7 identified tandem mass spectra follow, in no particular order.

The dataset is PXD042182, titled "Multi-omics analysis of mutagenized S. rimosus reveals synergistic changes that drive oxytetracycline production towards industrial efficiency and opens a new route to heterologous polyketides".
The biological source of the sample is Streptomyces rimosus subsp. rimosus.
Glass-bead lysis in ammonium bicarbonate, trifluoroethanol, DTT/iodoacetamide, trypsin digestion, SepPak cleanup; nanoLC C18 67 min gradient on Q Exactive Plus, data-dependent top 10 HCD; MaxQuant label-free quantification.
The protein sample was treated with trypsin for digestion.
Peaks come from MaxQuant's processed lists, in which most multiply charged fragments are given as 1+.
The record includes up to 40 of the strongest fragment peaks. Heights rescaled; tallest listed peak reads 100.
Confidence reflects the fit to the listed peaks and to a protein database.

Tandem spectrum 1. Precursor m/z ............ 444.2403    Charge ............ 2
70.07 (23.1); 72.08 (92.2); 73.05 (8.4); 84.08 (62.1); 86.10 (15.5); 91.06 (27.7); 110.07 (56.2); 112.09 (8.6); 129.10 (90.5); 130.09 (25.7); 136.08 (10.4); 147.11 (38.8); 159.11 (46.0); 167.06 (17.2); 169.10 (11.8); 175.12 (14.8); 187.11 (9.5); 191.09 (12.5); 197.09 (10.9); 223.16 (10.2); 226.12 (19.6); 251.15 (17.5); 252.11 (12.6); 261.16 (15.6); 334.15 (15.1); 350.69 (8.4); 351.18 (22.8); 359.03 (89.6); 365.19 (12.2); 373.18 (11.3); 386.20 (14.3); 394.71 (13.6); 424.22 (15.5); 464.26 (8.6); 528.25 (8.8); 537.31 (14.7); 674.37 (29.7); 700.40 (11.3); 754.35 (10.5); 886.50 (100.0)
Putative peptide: VNHLYNK [confident, 99%]
Modified residues: none; Backbone bonds with an ion: 6 of 6; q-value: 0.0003; Measured neutral mass: 886.466 Da; Order not fixed by the main ion series: none
Interpreted peaks: y1 +K at 147.11 | y2 +N at 261.16 | y3 +Y at 424.22 | y4 +L at 537.31 | y5 +H at 674.37 | y6^2 +N at 394.71 | b3 +VNH at 351.18 | b4 +L at 464.26 | y1-H2O at 129.10 | y1-NH3 at 130.09 | y6-NH3^2 at 386.20 | b2-NH3 at 197.09 | b3-NH3 at 334.15 | NHL internal at 365.19 | immonium V at 72.08 | immonium K-NH3 at 84.08 | immonium L/I at 86.10 | immonium H at 110.07 | immonium Y at 136.08

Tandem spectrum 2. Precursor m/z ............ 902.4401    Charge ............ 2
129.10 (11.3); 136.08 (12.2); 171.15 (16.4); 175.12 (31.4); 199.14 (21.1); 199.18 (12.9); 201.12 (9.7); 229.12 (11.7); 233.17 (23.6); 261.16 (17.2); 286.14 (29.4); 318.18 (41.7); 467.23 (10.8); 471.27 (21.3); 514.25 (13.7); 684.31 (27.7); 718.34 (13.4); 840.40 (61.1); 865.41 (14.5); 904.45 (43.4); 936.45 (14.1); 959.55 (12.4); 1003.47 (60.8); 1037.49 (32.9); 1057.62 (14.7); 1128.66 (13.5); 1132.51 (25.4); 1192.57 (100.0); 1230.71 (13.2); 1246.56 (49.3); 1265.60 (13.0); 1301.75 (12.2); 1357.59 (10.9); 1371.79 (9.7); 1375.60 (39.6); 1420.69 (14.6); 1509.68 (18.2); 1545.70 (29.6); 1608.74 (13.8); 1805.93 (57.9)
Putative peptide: DLGVEVPEQALADYER [fairly confident, 90%]
Modified residues: none; Backbone bonds with an ion: 5 of 15; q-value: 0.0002; Measured neutral mass: 1802.866 Da; Order not fixed by the main ion series: D1-L2, V4-E5, V6-D13, Y14-E15
Interpreted peaks: y1 +R at 175.12 | y3 +YE at 467.23 | b2 +DL at 229.12 | b3 +G at 286.14 | b5 +VE at 514.25 | a2 at 201.12 | immonium Y at 136.08

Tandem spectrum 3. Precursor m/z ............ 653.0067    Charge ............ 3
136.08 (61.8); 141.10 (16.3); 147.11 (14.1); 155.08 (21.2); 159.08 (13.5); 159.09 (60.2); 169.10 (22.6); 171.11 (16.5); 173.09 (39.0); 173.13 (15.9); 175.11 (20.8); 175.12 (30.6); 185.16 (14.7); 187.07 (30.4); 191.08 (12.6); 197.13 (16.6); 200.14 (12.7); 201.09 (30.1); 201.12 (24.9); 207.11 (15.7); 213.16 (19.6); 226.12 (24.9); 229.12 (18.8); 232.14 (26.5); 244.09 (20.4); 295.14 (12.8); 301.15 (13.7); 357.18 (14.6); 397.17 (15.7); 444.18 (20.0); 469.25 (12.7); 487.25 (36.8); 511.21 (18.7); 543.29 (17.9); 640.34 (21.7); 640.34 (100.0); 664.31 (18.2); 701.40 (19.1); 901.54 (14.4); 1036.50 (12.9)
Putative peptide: ADVEAALSGSGFLVPPVDGR [fairly confident, 90%]
Modified residues: none; Backbone bonds with an ion: 5 of 19; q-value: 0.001; Measured neutral mass: 1955.998 Da; Order not fixed by the main ion series: A1-D2, V3-V14, P16-D18
Interpreted peaks: y1 +R at 175.12 | y2 +G at 232.14 | y5 +PVD at 543.29 | y6 +P at 640.34 | b2 +AD at 187.07 | b4-H2O at 397.17 | a2 at 159.08

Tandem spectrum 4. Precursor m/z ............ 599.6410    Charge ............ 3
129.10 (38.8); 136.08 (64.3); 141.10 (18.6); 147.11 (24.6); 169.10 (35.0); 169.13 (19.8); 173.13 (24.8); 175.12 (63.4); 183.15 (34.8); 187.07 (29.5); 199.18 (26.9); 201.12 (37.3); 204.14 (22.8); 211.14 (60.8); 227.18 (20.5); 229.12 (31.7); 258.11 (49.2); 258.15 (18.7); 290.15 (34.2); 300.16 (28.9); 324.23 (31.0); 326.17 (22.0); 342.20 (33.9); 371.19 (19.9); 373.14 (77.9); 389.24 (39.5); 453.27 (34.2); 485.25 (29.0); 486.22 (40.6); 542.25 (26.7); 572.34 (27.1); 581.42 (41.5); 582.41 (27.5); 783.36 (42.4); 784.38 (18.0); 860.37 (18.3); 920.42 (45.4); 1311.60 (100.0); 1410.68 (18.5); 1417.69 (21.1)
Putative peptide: LPAVSLGLWHNFGDDR [fairly confident, 90%]
Modified residues: none; Backbone bonds with an ion: 4 of 15; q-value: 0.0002; Measured neutral mass: 1795.901 Da; Order not fixed by the main ion series: L1-P2, A3-W9, H10-D14
Interpreted peaks: y1 +R at 175.12 | y2 +D at 290.15 | y7 at 860.37 | b2 +LP at 211.14 | y11-H2O at 1311.60 | a2 at 183.15 | AVS internal at 258.15

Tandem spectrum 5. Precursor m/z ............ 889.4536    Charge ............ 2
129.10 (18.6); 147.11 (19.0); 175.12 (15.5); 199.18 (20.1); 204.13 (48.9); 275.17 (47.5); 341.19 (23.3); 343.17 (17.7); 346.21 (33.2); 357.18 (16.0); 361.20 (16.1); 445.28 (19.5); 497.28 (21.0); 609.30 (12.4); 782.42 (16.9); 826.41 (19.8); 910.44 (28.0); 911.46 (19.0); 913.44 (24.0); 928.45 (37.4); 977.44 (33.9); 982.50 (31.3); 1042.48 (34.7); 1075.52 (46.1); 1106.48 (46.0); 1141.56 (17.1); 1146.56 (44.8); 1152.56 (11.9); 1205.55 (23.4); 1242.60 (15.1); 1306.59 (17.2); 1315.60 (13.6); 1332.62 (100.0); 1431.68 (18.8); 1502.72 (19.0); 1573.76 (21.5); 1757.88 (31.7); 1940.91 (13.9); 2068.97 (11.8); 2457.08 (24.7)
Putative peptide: RGEPGSTATAFAADVAAGK isolated at M+1 [fairly confident, 90%]
Modified residues: none; Backbone bonds with an ion: 10 of 18; Measured neutral mass: 1776.893 Da (M+1 peak); Order not fixed by the main ion series: R1-E3, P4-A10
Interpreted peaks: y1 +K at 147.11 | y2 +G at 204.13 | y3 +A at 275.17 | y4 +A at 346.21 | y5 +V at 445.28 | b3 +RGE at 343.17 | b10 at 928.45 | b11 +F at 1075.52 | b12 +A at 1146.56 | b13^2 +A at 609.30 | b14 +D at 1332.62 | b15 +V at 1431.68 | b16 +A at 1502.72 | b17 +A at 1573.76 | y1-H2O at 129.10 | b10-H2O at 910.44 | b14-NH3 at 1315.60 | AADV internal at 357.18

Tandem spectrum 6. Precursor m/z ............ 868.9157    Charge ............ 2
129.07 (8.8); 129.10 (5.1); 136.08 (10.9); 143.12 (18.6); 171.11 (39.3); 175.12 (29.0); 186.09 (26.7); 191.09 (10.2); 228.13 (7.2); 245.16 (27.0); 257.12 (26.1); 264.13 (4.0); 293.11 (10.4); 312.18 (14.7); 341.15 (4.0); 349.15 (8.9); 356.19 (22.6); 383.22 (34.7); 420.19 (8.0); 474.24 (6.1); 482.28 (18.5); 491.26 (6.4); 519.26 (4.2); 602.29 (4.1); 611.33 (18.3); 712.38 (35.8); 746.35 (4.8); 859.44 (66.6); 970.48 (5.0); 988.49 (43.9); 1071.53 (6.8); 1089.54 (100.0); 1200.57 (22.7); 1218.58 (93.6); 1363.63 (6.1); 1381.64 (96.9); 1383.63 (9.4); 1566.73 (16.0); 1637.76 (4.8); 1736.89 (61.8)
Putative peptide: VAGQYETEFTEVAHR [confident, 99%]
Modified residues: none; Backbone bonds with an ion: 14 of 14; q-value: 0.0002; Measured neutral mass: 1735.817 Da; Order not fixed by the main ion series: none
Interpreted peaks: y1 +R at 175.12 | y2 +H at 312.18 | y3 +A at 383.22 | y4 +V at 482.28 | y5 +E at 611.33 | y6 +T at 712.38 | y7 +F at 859.44 | y8 +E at 988.49 | y9 +T at 1089.54 | y10 +E at 1218.58 | y11 +Y at 1381.64 | y13 +GQ at 1566.73 | y14 +A at 1637.76 | b2 +VA at 171.11 | b3 +G at 228.13 | b4 +Q at 356.19 | b5 +Y at 519.26 | y8-H2O at 970.48 | y9-H2O at 1071.53 | y10-H2O at 1200.57 | y11-H2O at 1363.63 | y12-H2O^2 at 746.35 | a2 at 143.12 | a5 at 491.26 | AG internal at 129.07 | GQ internal at 186.09 | AGQ internal at 257.12 | YE internal at 293.11 | GQY internal at 349.15 | AGQY internal at 420.19 | immonium Y at 136.08

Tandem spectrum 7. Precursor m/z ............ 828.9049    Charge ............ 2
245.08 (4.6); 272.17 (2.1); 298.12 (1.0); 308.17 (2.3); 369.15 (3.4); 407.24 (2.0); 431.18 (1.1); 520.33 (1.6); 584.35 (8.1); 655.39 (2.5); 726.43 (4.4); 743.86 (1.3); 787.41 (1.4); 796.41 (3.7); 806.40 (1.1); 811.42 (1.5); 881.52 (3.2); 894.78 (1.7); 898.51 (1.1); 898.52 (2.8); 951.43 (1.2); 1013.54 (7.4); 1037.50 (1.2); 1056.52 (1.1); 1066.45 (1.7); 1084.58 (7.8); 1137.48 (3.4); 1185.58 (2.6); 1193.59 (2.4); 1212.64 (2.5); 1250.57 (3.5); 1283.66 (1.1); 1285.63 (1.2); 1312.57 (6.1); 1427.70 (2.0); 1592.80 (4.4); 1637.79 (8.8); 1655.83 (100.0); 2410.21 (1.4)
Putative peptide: LGHVLADAADAATM(ox)ER [fairly confident, 90%]
Modified residues: oxidation on M14; Backbone bonds with an ion: 6 of 15; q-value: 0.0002; Measured neutral mass: 1655.795 Da; Order not fixed by the main ion series: L1-G2, A8-R16
Interpreted peaks: y9 at 951.43 | y10 +D at 1066.45 | y11 +A at 1137.48 | y12 +L at 1250.57 | y14^2 +HV at 743.86 | b3 +LGH at 308.17 | b4 +V at 407.24 | b5 +L at 520.33